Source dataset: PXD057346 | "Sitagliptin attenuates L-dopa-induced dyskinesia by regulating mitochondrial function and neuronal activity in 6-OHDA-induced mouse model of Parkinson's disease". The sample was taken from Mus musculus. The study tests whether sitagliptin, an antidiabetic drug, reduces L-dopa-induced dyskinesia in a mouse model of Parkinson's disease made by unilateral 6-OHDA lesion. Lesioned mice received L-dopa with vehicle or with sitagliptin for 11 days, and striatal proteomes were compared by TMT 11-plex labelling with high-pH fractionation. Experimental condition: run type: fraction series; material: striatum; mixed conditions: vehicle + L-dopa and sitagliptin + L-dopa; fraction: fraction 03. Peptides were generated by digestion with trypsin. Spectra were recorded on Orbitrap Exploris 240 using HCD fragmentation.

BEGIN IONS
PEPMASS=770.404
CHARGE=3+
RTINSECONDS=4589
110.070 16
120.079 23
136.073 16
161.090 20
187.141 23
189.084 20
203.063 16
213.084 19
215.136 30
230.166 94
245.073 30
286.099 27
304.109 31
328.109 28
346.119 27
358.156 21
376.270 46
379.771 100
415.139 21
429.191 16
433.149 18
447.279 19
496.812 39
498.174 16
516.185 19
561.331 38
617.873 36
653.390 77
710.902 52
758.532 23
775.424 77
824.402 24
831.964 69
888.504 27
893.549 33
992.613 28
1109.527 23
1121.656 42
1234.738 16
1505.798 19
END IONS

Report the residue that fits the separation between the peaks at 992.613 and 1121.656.
The residue matching the gap of 129.043 is glutamate (E), residue mass 129.043.

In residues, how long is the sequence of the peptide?
16 residues long.

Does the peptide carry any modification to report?
Yes. To report: carbamidomethylation on C14, a TMT 6/10/11-plex tag on K15 and a TMT 6/10/11-plex tag on K16.

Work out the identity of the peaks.
y1 (376.270) | y3 (893.549) | y3 2+ (447.279) | y4 (992.613) | y4 2+ (496.812) | y5 (1121.656) | y5 2+ (561.331) | y6 (1234.738) | y6 2+ (617.873) | y7 2+ (653.390) | y8 2+ (710.902) | y9 2+ (775.424) | y10 2+ (831.964) | y11 2+ (888.504) | b2 (189.084) | b3 (304.109) | b4 (433.149) | b3-H2O (286.099) | b4-H2O (415.139) | b5-H2O (516.185) | a2 (161.090) | int. TL-CO (187.141) | int. SD (203.063) | int. TL (215.136) | int. DE (245.073) | int. DET-H2O (328.109) | int. DET (346.119) | int. LED (358.156) | int. LEDA (429.191) | tag ion (230.166)

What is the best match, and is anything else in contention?
TSDETLLEDAIEVC(cam)K(tmt)K(tmt)
Assignment confidence: almost certain
Other possibilities: none close